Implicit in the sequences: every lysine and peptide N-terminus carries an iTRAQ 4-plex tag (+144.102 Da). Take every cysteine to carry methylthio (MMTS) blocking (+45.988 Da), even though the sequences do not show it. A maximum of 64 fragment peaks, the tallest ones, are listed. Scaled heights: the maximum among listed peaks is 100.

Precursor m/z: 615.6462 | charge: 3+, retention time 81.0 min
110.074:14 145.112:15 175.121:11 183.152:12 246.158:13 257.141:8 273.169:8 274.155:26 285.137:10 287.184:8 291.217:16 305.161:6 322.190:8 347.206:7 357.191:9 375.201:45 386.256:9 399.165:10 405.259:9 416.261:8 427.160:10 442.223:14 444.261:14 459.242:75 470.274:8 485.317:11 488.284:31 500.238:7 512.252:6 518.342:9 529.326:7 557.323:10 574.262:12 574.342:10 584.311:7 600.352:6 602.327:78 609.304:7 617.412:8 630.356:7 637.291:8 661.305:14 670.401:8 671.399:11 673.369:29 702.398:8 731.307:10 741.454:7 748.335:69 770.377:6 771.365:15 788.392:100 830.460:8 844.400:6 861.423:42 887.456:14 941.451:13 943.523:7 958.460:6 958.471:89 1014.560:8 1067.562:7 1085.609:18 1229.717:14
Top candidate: ETLNADVPLSSDHFR - 0.99
Monoisotopic mass: 1843.9186 Da
Error: -1.0 ppm
Share of listed intensity explained: 74%
Backbone bonds with an ion: 14 of 14
From protein: Aldehyde dehydrogenase (DN052_15155, A0A2W1KBF7)
Residues: 112-126
Protein's organism: Acidithiobacillus ferrooxidans
Measured neutral mass: 1843.917 Da
Order not shown by the fragments: none
Fragment annotation: 175.121 -> y1 +R | 322.190 -> y2 +F | 459.242 -> y3 +H | 574.262 -> y4 +D | 661.305 -> y5 +S | 748.335 -> y6 +S | 861.423 -> y7 +L | 958.471 -> y8 +P | 274.155 -> b1 +E | 375.201 -> b2 +T | 488.284 -> b3 +L | 602.327 -> b4 +N | 673.369 -> b5 +A | 788.392 -> b6 +D | 887.456 -> b7 +V | 305.161 -> y2-NH3 | 442.223 -> y3-NH3 | 731.307 -> y6-NH3 | 844.400 -> y7-NH3 | 941.451 -> y8-NH3 | 357.191 -> b2-H2O | 470.274 -> b3-H2O | 584.311 -> b4-H2O | 770.377 -> b6-H2O | 771.365 -> b6-NH3 | 246.158 -> a1 | 347.206 -> a2 | 257.141 -> internal-HF-CO | 285.137 -> internal-HF | 427.160 -> internal-SSDH | 500.238 -> internal-PLSSD | 637.291 -> internal-PLSSDH | 110.074 -> immonium H

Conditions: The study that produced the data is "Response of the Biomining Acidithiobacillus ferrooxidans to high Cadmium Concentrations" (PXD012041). The sample is from Acidithiobacillus ferrooxidans ATCC 53993. Sample details: strain: ATCC 53993; material: cells; itraq mix: control (114), adapted to 100 mM CdSO4 (115), 60 min shock in 75 mM CdSO4 (116). Digestion: trypsin. These spectra were measured on TripleTOF 5600.